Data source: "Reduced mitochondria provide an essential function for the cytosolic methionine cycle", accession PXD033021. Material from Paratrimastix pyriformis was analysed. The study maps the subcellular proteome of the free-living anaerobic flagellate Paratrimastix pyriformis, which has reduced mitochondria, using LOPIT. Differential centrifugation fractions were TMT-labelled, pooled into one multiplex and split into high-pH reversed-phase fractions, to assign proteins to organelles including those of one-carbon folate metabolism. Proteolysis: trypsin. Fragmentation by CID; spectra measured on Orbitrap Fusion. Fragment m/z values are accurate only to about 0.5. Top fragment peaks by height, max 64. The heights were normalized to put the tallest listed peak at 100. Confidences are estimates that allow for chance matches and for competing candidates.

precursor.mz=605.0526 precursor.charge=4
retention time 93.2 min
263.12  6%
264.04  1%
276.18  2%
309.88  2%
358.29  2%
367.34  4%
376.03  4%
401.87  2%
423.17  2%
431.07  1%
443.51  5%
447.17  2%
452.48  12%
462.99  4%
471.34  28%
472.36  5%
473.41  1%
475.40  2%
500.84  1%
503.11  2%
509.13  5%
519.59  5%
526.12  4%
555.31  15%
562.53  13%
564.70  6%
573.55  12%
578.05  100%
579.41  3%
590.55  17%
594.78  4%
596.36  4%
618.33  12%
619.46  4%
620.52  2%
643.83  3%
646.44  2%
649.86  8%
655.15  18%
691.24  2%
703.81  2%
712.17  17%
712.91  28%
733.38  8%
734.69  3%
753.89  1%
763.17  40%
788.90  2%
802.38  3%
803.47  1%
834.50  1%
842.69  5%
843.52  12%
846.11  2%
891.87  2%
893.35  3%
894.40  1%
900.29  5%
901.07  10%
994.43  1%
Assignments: y10++ = 590.55, y12++ = 712.17, y13++ = 763.17, y14+++ = 562.53, y15++ = 900.29, y16+++ = 649.86, b2 = 358.29, b3 = 471.34, b4 = 618.33, b5 = 733.38, b6 = 893.35, y11++ or b10++ = 655.15, b3 isotope = 472.36, b4 isotope = 619.46, b6 isotope = 894.40
Sequence: [TMT6plex]-GAIFDC[Carbamidomethyl]TDEAALYHQAHLR
Match confidence: 99%
Other possibilities: none found
Formula: C103[13C]4H162N29[15N]O32S | Theoretical neutral mass: 2416.1797 Da | Error: +0.7 ppm | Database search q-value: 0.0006 | Protein: Molybdenum cofactor sulfurase (PAPYR_1951, A0ABQ8USH1) | Location: 207-225 | Neutral mass: 2416.181 Da